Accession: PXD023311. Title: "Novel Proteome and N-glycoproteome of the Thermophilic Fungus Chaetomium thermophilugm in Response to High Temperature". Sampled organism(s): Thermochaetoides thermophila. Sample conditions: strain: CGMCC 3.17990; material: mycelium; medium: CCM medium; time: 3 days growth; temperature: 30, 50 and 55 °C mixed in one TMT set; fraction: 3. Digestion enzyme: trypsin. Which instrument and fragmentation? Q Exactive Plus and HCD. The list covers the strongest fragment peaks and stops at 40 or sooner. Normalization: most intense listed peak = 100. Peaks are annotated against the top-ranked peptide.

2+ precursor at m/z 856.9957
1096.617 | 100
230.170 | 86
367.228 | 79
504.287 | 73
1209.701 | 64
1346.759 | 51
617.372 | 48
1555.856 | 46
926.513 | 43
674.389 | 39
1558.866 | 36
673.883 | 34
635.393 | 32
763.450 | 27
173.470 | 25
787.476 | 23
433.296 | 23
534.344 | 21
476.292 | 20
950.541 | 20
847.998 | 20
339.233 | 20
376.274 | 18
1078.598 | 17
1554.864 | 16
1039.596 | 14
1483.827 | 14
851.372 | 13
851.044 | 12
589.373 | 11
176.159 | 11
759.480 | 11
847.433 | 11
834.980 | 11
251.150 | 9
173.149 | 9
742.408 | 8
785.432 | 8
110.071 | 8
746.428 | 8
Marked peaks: 110.071 = immonium H, 230.170 = cleaved tag, 251.150 = internal HL, 339.233 = a1, 367.228 = b1, 376.274 = y1, 433.296 = y2, 476.292 = a2, 504.287 = b2, 534.344 = y3, 589.373 = a3, 617.372 = b3, 635.393 = y4, 673.883 = y10 2+, 674.389 = b4, 746.428 = y5-NH3, 759.480 = a5, 763.450 = y5, 787.476 = b5, 926.513 = y6, 950.541 = b6, 1039.596 = y7, 1078.598 = b7, 1096.617 = y8, 1209.701 = y9, 1346.759 = y10
Candidate sequences:
- (+229.16)-HHLGLYQTTGK(+229.16) (0.99)
Modifications: a TMT 6/10/11-plex tag on the N-terminus and a TMT 6/10/11-plex tag on K11 | Calculated monoisotopic mass: 1711.9775 Da | Matched intensity: 79% | Protein match: Small COPII coat GTPase SAR1 (CTHT_0024190, G0S5B2)